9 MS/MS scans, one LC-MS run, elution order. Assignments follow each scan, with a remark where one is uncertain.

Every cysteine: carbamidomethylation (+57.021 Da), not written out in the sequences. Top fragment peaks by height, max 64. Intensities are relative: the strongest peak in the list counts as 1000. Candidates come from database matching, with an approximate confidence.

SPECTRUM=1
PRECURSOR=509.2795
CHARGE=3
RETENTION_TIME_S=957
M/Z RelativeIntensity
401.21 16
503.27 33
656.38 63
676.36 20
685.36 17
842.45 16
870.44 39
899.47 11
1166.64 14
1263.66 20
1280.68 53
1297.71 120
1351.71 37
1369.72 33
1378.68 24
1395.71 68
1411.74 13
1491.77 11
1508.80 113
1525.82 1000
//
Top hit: LDNKRNEVRPER
Confidence in the match: highly likely, 90%
Intensity explained: 86% | Precursor neutral mass: 1524.817 Da
Fragment matches: 1525.82 precursor, 1297.71 y10, 1395.71 y11-NH3, 656.38 y5, 1280.68 y10-NH3, 870.44 b7, 1351.71 b11, 503.27 precursor-H2O+++, 676.36 b11++, 401.21 y3, 1166.64 y9-NH3, 899.47 y7

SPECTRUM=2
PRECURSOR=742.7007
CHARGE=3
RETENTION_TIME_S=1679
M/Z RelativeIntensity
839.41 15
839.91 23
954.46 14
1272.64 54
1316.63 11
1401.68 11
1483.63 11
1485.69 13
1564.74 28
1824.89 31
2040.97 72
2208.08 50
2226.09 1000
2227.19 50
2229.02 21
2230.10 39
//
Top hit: GKSEFIYEPHQYSEKIDR
Confidence in the match: highly likely, 90%
Intensity explained: 87% | Precursor neutral mass: 2225.080 Da
Fragment matches: 2226.09 precursor, 2040.97 y16, 1272.64 y10, 1824.89 y14, 1564.74 y12, 839.91 y13++ iso1, 839.41 y13++, 954.46 b8, 1316.63 b11, 1401.68 y11

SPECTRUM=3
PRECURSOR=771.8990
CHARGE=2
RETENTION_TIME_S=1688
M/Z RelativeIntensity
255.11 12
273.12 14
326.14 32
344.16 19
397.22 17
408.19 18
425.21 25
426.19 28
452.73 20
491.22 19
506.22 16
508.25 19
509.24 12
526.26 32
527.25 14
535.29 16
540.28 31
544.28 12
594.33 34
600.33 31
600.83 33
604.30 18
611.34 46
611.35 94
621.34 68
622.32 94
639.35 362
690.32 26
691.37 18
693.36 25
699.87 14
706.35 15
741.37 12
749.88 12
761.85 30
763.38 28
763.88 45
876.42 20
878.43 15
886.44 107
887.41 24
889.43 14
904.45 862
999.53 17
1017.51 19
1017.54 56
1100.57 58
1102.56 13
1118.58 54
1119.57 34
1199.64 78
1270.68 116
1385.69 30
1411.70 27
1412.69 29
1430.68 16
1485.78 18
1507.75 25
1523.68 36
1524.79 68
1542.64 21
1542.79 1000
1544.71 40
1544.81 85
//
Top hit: SNQLANYLLDTYK
Confidence in the match: more likely than not, 70%
Precursor neutral mass: 1541.783 Da
Fragment matches: 1542.79 precursor, 904.45 b8, 639.35 y5, 886.44 b8-H2O, 622.32 y5-NH3, 621.34 y5-H2O, 1100.57 y9, 1017.54 b9, 763.88 precursor-NH3++ iso1, 526.26 y4, 426.19 b4-NH3, 763.38 precursor-NH3++, 425.21 b4-H2O, 887.41 b8-NH3, 508.25 y4-H2O, 999.53 b9-H2O, 509.24 y4-NH3

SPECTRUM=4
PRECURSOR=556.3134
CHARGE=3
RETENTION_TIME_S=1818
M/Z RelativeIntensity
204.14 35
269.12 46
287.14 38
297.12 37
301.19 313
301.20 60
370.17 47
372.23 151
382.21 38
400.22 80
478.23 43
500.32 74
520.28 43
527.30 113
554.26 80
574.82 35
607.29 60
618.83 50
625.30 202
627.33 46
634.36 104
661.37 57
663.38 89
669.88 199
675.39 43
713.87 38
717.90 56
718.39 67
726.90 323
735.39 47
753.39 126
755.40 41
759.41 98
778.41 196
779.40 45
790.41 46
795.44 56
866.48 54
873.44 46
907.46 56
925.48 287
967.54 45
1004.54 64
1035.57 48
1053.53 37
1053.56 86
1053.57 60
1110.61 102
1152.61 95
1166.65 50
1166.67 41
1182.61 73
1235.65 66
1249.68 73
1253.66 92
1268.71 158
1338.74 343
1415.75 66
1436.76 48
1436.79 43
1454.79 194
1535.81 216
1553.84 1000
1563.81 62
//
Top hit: ITNATLKFDYKAPGK
Confidence in the match: almost certain, 99%
Intensity explained: 64% | Precursor neutral mass: 1665.918 Da
Fragment matches: 1553.84 y14, 1338.74 y12, 726.90 y13++, 301.19 y3, 925.48 y8, 1535.81 y14-H2O, 669.88 y12++, 778.41 y7, 372.23 y4, 527.30 y9++, 634.36 y11++, 663.38 y6, 400.22 b4, 554.26 internal KFDY, 500.32 y5, 1249.68 y11-H2O, 718.39 y13-NH3++, 1004.54 b9, 1053.57 y9, 661.37 y12-NH3++, 907.46 y8-H2O, 717.90 y13-H2O++, 1166.65 y10, 1035.57 y9-H2O, 269.12 internal TNA-H2O, 478.23 internal DYKA, 382.21 b4-H2O, 287.14 internal TNA, 574.82 y10-H2O++, 204.14 y2

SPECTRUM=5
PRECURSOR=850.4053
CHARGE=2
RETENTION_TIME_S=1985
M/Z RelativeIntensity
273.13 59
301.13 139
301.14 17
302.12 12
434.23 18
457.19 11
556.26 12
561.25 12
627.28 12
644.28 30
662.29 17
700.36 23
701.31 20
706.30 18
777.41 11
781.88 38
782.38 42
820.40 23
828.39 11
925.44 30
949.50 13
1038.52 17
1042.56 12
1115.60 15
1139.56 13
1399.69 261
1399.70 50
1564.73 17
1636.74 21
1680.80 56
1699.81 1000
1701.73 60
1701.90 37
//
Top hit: HYPYTITFQDGTTR
Confidence in the match: highly likely, 90%
Intensity explained: 79% | Precursor neutral mass: 1698.796 Da
Fragment matches: 1699.81 precursor, 1399.69 y12, 301.13 b2, 273.13 a2, 782.38 y13++ iso1, 781.88 y13++, 644.28 b5-H2O, 925.44 y8, 434.23 y4, 1038.52 y9, 662.29 b5, 1139.56 y10, 561.25 b4

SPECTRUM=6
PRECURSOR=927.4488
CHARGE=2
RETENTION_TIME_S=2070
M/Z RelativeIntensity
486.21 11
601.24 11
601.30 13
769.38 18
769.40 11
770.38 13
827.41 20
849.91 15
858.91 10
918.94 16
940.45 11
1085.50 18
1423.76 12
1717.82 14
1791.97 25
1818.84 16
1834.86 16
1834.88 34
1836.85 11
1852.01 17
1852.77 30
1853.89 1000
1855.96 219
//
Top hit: HQGYNILSGNPAYQYK isolated at M+1
Confidence in the match: about even, 45%
Runners-up: HEGYNILSGNPAYKYK (less likely, 35%)
More than one peptide fits the precursor and some of the fragments.
Precursor neutral mass: 1852.883 Da (M+1 peak)
Fragment matches (top candidate): 769.38 y6, 849.91 y15-NH3++, 601.30 y4, 486.21 b4, 940.45 y8

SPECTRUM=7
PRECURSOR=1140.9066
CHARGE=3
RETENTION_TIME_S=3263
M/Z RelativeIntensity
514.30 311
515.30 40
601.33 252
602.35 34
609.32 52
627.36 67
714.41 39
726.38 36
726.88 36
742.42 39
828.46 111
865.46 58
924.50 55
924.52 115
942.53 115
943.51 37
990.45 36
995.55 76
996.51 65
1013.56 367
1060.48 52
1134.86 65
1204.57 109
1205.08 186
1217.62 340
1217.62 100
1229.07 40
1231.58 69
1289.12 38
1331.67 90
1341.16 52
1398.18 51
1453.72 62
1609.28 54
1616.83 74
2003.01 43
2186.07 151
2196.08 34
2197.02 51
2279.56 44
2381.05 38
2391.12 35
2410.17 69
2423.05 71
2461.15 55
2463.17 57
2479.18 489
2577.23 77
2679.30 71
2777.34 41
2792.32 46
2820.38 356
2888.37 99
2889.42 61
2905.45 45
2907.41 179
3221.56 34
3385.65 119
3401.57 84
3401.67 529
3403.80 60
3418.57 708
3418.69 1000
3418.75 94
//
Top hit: ISNSILNTVAPNSSAFIDASSNPEYNLSPNVGK
Confidence in the match: highly likely, 90%
Intensity explained: 48% | Precursor neutral mass: 3419.698 Da
Fragment matches: 2479.18 y24, 1013.56 b10, 2820.38 b27, 1217.62 y11, 514.30 y5, 601.33 y6, 1205.08 y23++ iso1, 2907.41 b28, 2186.07 b22-H2O, 942.53 b9, 924.52 b9-H2O, 828.46 y8, 1204.57 y23++, 1331.67 y12, 995.55 b10-H2O, 1616.83 b16, 2679.30 y26, 1231.58 y24-NH3++, 1453.72 y28++, 2889.42 b28-H2O, 2461.15 y24-H2O, 609.32 y11++, 2197.02 y21, 2003.01 b20, 714.41 y7, 742.42 b7, 2391.12 y23-NH3

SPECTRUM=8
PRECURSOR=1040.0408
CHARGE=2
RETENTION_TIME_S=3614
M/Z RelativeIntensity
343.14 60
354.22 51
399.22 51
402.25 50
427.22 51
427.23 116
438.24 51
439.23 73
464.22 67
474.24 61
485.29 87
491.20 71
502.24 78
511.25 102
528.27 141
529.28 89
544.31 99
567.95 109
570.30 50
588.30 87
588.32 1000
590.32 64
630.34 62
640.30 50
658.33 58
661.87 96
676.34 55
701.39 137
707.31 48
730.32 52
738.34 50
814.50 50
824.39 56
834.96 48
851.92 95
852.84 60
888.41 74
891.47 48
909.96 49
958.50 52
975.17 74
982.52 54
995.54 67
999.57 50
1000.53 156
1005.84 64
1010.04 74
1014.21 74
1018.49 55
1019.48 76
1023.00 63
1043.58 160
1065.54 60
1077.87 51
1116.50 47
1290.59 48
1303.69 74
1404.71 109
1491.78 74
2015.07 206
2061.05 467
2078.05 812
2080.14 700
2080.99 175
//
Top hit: QGLQTFTM[+15.9949]INDLIPNMVK
Confidence in the match: highly likely, 90%
Intensity explained: 27% | Precursor neutral mass: 2078.067 Da
Fragment matches: 588.32 y5, 528.27 b5, 701.39 y6, 427.23 b4, 1404.71 y12, 511.25 b5-NH3, 1019.48 b9-NH3, 1491.78 b13, 1303.69 y11, 474.24 y4-NH3, 658.33 b6-NH3, 1018.49 b9-H2O, 570.30 y10-NH3++

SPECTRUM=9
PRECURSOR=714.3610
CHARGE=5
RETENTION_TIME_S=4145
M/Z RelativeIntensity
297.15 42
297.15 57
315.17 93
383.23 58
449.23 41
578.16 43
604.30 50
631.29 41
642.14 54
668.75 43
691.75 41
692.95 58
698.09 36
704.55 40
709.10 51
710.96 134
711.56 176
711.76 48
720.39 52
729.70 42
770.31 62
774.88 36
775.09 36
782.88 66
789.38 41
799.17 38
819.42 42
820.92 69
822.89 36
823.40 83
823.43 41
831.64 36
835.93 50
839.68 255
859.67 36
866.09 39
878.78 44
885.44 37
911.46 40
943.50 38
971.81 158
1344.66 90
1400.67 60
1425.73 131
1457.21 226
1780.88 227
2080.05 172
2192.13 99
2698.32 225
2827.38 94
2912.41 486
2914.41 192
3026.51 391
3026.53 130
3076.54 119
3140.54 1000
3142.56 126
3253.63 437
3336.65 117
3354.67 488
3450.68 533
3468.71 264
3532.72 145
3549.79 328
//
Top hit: VNTINLSETCDKISVIHEIGHALGM[+15.9949]IHEHQR
Confidence in the match: highly likely, 90%
Intensity explained: 54% | Precursor neutral mass: 3566.769 Da
Fragment matches: 3140.54 y27, 3450.68 y30-H2O, 3354.67 y29, 3253.63 y28, 3026.51 y26, 3468.71 y30, 1780.88 y15, 1457.21 y25++, 2080.05 y18, 971.81 y25+++, 710.96 precursor-NH3^5, 3076.54 y27-CH4SO, 3336.65 y29-H2O, 315.17 b3, 1344.66 y11, 297.15 b3-H2O, 604.30 y10++, 819.42 y6, 866.09 y22+++

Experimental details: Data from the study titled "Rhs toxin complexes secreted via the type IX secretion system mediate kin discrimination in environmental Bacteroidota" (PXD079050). Sample species: Chryseobacterium nematophagum. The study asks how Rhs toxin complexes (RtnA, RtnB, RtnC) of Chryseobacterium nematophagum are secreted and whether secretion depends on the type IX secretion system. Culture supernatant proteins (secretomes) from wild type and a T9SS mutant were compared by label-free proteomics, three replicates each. The sample: material: culture supernatant (secreted proteins); genotype: wild type; time: overnight culture; extract: TCA precipitation. Enzyme used for proteolysis: trypsin. Run on timsTOF HT.